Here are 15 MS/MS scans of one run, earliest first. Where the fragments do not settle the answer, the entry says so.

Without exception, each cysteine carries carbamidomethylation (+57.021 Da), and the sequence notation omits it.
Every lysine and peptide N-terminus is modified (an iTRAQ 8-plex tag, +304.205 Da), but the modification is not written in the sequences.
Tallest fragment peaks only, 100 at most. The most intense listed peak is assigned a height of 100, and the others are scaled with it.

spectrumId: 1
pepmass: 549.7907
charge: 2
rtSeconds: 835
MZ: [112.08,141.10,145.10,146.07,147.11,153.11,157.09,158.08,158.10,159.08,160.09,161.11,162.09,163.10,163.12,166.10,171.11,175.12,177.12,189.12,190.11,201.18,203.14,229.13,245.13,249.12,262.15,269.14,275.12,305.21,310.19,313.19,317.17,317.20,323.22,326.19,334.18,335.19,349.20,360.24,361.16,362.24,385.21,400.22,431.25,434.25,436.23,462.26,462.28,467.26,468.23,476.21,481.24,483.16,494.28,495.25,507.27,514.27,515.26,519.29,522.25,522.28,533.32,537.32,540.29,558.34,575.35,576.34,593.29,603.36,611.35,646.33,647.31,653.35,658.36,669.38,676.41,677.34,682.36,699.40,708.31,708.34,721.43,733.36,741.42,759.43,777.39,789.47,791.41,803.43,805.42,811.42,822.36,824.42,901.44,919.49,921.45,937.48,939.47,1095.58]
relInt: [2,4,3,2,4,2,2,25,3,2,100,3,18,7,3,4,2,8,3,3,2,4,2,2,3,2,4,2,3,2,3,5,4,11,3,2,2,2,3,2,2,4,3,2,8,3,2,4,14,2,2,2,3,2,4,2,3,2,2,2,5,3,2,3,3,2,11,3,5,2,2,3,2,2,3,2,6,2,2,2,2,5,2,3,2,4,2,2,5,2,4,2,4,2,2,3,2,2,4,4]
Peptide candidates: unknown

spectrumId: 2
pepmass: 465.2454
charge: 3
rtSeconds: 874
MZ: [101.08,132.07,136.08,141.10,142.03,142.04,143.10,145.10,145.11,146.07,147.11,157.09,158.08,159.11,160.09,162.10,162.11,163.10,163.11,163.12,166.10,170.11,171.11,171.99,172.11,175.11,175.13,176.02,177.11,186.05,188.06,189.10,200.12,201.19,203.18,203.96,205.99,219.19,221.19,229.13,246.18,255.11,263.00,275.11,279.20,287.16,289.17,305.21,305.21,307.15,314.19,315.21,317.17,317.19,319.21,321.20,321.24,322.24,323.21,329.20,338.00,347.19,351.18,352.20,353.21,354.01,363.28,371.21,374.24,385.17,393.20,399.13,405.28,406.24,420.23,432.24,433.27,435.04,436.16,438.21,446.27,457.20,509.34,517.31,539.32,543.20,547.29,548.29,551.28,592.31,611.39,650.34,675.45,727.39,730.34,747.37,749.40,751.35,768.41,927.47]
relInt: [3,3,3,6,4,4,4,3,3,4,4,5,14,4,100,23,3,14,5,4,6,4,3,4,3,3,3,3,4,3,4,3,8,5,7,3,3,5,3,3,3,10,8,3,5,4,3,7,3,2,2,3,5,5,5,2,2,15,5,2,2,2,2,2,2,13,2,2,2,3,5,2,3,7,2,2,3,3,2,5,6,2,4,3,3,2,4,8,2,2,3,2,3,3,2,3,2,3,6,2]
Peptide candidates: none found

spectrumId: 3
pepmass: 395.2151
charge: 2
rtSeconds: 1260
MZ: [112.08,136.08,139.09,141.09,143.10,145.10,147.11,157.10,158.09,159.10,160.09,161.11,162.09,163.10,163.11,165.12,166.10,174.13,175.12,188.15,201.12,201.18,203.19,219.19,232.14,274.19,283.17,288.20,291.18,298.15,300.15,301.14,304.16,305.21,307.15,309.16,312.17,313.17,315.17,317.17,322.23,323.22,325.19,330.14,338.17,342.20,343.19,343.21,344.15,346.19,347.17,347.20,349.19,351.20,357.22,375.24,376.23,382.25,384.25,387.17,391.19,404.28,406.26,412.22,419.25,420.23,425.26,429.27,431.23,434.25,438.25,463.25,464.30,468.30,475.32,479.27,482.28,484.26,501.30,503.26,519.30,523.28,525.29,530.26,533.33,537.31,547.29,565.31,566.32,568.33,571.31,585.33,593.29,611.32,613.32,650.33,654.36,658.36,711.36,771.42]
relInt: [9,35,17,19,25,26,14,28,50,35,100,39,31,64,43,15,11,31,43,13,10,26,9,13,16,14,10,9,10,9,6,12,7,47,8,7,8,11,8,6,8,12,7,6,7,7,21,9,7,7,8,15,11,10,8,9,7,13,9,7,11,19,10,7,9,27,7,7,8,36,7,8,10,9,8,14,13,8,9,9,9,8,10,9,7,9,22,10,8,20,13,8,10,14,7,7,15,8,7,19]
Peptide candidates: no confident match

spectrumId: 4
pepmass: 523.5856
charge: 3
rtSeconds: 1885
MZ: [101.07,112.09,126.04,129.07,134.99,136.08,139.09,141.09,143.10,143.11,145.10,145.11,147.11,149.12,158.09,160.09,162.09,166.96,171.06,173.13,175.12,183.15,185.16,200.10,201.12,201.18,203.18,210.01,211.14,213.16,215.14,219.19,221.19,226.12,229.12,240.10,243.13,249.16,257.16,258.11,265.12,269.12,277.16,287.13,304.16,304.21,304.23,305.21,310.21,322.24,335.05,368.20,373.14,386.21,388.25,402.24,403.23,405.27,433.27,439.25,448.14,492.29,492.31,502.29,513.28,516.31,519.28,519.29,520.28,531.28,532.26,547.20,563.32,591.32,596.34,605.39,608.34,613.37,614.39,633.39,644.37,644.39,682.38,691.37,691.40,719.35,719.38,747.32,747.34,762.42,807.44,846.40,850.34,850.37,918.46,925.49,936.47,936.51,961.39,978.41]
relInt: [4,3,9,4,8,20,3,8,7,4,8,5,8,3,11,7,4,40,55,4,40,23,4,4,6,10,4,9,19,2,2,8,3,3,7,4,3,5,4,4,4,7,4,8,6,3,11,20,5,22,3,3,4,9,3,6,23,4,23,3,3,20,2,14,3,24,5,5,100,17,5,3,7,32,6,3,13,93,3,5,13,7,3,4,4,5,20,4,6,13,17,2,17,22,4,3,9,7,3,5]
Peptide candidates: no reliable match

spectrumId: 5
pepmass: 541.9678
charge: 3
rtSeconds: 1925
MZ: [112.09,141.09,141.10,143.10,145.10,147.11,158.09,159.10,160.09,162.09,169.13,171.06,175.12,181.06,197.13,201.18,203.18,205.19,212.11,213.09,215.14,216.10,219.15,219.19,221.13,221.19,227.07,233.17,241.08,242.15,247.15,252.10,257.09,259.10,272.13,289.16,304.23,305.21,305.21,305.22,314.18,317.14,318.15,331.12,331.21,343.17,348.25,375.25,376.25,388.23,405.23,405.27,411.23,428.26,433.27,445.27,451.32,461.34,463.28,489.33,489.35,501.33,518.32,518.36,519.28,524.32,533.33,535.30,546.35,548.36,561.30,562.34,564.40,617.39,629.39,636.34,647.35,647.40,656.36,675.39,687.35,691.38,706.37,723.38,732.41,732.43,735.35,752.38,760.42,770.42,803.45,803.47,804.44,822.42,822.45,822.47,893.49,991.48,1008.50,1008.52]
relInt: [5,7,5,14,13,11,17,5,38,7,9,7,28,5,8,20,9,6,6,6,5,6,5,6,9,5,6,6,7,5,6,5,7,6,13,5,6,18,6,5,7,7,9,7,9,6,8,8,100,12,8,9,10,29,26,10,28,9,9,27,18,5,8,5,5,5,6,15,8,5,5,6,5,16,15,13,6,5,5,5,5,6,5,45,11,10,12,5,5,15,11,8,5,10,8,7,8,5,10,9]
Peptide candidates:
* ALQNAVSTFVNR (prob. 90%)
Ion assignments:
112.09  immonium R-NH3
158.09  y(1)-NH3
175.12  y(1)
272.13  y(2)-NH3
289.16  y(2)
305.21  whole tag
348.25  a(1)
376.25  b(1)
388.23  y(3)
461.34  a(2)
489.33  b(2)
535.30  y(4)
617.39  b(3)
636.34  y(5)
723.38  y(6)
804.44  y(7)-H2O
822.45  y(7)
893.49  y(8)

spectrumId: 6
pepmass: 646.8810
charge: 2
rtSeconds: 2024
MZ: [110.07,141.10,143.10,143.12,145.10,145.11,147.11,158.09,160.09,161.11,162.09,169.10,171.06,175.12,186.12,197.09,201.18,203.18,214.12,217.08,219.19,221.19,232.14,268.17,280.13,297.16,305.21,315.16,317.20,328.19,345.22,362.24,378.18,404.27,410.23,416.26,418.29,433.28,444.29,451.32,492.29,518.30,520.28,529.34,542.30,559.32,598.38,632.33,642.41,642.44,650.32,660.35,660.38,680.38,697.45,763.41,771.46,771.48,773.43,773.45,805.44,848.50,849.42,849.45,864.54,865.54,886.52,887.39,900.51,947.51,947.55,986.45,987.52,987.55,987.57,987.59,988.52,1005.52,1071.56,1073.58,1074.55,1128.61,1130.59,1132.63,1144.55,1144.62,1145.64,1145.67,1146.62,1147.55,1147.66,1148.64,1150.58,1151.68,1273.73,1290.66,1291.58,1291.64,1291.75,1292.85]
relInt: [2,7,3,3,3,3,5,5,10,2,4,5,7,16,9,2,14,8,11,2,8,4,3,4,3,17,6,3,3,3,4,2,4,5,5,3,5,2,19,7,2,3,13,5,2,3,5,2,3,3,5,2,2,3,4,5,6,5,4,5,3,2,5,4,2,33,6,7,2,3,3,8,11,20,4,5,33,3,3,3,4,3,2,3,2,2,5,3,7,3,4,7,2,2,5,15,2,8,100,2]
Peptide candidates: no confident match

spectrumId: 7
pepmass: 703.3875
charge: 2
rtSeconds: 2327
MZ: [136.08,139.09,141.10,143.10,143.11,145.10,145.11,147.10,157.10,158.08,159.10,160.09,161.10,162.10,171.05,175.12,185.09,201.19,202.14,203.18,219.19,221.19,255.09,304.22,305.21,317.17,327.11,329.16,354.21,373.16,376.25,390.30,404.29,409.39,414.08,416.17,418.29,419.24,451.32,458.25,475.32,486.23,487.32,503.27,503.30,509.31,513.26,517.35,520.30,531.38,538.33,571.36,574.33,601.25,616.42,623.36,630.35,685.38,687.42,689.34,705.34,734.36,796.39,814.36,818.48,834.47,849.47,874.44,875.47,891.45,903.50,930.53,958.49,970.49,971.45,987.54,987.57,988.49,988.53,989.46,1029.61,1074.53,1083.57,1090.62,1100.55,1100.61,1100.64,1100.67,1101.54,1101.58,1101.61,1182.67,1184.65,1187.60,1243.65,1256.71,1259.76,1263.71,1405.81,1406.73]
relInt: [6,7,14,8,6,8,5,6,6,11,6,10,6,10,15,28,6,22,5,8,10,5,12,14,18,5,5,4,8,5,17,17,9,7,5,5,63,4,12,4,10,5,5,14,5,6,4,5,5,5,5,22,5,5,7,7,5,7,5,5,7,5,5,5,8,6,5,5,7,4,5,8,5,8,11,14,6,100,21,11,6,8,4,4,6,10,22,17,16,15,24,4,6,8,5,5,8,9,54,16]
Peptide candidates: no reliable match

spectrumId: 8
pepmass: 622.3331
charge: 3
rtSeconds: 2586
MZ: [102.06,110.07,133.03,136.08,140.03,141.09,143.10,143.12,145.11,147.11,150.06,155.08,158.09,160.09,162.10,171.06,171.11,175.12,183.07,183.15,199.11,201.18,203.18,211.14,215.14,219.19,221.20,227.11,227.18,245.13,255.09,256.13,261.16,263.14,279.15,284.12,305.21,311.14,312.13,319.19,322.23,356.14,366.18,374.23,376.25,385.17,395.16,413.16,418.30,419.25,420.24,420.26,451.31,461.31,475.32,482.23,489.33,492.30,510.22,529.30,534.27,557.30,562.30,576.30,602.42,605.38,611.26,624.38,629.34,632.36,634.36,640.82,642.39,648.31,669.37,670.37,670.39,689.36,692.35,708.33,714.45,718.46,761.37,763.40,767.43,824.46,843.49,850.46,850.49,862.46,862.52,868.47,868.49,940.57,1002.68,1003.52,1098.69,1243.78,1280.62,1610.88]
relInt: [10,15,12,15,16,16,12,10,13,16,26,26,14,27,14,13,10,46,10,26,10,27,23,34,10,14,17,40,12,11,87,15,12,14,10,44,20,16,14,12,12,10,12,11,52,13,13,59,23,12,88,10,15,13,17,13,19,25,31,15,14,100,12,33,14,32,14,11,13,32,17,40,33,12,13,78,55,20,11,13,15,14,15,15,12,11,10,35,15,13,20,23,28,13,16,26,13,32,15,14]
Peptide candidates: unassigned

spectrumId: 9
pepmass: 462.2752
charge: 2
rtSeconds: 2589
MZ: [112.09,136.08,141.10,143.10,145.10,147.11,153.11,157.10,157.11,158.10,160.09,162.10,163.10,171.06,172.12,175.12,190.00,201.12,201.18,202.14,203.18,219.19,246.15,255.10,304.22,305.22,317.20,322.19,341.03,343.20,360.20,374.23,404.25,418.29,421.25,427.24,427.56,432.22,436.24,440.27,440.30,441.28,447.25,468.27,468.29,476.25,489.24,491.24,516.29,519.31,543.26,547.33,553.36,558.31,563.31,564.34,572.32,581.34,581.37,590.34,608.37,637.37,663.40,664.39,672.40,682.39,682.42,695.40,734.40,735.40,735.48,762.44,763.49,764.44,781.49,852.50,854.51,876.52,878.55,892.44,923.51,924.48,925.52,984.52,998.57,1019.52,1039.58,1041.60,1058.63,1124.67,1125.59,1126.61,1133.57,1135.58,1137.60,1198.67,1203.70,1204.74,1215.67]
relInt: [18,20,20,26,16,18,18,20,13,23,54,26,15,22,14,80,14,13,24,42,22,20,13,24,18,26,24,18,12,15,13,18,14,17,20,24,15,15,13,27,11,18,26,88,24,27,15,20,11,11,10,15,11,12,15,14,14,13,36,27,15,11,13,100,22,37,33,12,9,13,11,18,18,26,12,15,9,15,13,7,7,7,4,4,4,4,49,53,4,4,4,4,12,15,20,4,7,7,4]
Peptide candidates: no confident match

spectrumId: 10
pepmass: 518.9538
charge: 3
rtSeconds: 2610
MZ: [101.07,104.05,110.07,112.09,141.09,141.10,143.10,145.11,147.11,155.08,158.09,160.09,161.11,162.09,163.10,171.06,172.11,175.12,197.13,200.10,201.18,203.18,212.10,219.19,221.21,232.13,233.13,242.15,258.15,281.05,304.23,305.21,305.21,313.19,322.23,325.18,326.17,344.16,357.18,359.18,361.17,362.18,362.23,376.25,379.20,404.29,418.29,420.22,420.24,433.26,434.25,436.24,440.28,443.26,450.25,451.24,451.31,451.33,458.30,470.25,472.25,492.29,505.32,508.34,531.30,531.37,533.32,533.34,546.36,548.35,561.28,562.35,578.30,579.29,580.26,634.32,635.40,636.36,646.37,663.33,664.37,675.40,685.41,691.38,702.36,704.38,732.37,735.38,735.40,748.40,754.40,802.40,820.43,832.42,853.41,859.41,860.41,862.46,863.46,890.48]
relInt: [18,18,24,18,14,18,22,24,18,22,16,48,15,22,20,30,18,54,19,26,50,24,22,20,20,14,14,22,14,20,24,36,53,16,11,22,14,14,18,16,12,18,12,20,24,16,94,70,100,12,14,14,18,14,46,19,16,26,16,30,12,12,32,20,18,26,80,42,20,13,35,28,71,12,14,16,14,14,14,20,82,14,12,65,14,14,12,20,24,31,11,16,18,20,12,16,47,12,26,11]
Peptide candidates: no reliable match

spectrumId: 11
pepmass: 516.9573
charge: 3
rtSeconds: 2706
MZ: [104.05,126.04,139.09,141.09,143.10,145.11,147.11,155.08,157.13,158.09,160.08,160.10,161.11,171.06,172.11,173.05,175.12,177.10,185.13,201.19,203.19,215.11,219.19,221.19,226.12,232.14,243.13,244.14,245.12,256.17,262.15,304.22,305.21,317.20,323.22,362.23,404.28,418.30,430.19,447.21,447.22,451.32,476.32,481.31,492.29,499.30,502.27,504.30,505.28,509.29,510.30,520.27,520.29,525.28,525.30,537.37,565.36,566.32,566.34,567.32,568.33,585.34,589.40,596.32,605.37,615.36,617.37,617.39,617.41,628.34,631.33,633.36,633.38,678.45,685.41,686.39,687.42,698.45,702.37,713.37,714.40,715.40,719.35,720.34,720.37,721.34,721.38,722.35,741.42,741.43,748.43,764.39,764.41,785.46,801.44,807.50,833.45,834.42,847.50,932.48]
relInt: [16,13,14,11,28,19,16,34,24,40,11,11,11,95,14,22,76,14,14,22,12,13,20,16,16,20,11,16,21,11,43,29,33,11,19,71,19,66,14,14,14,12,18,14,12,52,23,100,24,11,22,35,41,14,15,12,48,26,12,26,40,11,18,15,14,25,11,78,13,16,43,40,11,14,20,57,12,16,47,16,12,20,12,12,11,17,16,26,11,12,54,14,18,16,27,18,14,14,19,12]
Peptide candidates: not identified

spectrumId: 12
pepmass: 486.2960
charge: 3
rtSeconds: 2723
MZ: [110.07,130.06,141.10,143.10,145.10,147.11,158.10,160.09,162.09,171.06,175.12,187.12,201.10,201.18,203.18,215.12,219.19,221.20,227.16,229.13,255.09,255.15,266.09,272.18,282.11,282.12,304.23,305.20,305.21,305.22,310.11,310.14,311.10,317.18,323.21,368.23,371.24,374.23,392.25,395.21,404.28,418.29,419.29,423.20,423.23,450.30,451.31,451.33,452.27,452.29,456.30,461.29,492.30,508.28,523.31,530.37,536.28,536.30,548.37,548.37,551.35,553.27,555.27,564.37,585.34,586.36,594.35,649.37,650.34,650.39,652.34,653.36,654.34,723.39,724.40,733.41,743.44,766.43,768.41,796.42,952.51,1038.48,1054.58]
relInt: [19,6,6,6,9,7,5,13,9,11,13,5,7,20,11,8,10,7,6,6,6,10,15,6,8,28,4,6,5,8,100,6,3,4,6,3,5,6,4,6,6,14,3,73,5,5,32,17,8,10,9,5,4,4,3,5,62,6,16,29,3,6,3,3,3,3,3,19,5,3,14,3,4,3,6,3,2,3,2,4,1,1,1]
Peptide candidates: not identified

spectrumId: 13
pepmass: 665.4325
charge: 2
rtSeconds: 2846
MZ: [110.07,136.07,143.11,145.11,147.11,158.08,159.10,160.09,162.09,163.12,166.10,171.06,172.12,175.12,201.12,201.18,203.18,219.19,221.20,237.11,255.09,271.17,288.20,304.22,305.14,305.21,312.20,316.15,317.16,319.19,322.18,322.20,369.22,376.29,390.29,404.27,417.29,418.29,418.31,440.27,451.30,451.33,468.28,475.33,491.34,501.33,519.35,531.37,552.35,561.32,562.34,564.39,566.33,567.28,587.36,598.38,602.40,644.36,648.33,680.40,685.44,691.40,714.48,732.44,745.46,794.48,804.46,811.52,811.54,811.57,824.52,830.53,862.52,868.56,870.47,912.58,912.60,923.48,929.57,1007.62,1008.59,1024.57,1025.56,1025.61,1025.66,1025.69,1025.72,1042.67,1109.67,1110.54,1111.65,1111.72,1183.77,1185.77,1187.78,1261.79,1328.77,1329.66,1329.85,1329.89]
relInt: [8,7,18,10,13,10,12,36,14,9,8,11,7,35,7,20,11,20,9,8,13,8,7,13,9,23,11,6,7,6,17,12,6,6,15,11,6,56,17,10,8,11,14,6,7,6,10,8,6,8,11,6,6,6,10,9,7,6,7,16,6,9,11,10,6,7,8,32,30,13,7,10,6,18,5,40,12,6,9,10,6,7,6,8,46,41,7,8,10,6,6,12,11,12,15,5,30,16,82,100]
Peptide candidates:
* LTPLTVLLR (prob. 60%)
Ion assignments:
175.12  y(1)
271.17  y(2)-NH3
288.20  y(2)
305.21  whole tag
390.29  a(1)
418.29  b(1)
501.33  b(2)-H2O
519.35  b(2)
598.38  b(3)-H2O
714.48  y(6)
811.54  y(7)
830.53  b(5)
912.58  y(8)
1042.67  b(7)

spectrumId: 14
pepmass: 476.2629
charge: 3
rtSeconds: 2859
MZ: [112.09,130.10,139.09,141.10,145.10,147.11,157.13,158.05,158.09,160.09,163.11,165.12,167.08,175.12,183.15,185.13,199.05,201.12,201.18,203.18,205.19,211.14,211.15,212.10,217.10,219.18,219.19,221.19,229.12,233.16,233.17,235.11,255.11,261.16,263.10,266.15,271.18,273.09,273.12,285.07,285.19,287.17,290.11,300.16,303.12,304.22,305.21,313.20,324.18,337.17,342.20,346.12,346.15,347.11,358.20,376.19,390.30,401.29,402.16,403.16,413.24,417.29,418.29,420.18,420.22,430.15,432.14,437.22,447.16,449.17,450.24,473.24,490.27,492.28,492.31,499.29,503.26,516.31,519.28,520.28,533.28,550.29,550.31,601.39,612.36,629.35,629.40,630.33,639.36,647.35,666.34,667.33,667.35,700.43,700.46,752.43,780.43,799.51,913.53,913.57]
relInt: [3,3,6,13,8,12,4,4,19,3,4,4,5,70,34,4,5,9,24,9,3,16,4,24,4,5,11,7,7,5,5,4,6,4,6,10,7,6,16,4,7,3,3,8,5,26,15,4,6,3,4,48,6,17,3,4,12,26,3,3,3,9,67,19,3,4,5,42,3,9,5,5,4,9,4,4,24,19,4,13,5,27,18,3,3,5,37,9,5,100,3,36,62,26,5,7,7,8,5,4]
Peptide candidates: none found

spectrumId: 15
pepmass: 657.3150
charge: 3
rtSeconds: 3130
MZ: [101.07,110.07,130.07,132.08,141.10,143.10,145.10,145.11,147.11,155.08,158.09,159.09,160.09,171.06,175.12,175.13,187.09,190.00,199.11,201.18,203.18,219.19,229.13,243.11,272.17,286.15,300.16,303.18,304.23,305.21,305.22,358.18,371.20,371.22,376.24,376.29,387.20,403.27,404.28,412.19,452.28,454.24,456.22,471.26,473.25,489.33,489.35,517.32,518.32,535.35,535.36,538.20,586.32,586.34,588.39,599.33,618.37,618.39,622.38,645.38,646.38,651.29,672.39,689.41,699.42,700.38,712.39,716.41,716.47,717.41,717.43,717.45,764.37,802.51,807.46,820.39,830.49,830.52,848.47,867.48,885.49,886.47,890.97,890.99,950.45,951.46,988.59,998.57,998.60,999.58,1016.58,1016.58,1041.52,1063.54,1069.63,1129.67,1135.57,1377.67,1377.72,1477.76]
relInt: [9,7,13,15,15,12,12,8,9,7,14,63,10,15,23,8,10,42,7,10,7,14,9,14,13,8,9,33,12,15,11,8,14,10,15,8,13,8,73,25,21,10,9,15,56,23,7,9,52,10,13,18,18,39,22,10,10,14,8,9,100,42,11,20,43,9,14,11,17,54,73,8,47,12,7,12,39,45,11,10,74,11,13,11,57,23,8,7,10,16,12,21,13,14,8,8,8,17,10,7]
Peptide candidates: no confident match

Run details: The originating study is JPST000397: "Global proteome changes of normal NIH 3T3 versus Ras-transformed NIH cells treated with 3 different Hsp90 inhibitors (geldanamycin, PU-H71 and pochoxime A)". Origin (species): Mus musculus. Recorded for this sample: material: cultured fibroblast cells; time: 24 h treatment; medium: DMEM with 10% fetal bovine serum; mixed in run: normal NIH-3T3 and Ras-transformed NIH-3T3 cells treated with vehicle (DMSO), geldanamycin, PU-H71 or pochoxime A. The digesting enzyme was trypsin. Instrument for these spectra: TripleTOF 5600.